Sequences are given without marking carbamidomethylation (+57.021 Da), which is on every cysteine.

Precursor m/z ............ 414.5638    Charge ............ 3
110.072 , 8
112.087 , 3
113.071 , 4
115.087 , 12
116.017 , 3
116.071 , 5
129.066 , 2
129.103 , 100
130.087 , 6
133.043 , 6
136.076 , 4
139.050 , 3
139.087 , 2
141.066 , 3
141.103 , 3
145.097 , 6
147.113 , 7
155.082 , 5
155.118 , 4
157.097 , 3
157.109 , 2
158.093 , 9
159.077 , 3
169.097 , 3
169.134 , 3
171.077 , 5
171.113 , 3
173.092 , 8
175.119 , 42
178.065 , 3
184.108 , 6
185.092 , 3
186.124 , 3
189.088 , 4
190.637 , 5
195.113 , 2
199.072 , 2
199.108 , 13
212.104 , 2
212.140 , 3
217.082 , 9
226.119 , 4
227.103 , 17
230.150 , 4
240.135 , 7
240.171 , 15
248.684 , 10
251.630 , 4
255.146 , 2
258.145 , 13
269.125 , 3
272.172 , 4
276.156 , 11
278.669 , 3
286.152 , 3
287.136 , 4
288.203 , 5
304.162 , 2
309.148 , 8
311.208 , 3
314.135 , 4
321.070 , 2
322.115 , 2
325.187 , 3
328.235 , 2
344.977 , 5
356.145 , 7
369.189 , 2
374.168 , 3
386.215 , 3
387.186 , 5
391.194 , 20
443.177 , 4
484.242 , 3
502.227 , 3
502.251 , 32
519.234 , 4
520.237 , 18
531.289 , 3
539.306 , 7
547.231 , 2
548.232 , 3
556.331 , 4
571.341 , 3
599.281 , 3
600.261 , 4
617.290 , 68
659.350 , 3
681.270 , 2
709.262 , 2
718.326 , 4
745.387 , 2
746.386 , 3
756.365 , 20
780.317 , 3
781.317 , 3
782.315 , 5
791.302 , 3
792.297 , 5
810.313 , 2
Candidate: KKAPVTDPEEK (prob. 0.99)
Chemical formula: C54H92N14O19
Cleavages seen: 6 of 10
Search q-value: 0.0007
Residues whose order the peaks leave open: P4-V5, T6-D7, P8-E9
Peak identities:
b2++: 129.103
y1-NH3: 130.087
y1: 147.113
b2-NH3: 240.171
y4++: 251.630
y2-H2O: 258.145
y2: 276.156
b3-NH3: 311.208
int TDP: 314.135
b3: 328.235
int PEE: 356.145
y3-H2O: 387.186
int TDPE: 443.177
y4-H2O: 484.242
y4: 502.251
y6: 718.326

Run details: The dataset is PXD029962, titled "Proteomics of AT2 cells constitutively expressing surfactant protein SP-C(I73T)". The sample derives from Mus musculus. Conditions of this sample: strain: C57BL/6J; material: isolated lung alveolar type 2 cells; genotype: wild type (WT/CreERT). The enzyme used for digestion was trypsin. The mass spectrometer used was Q Exactive HF, with HCD as the fragmentation method.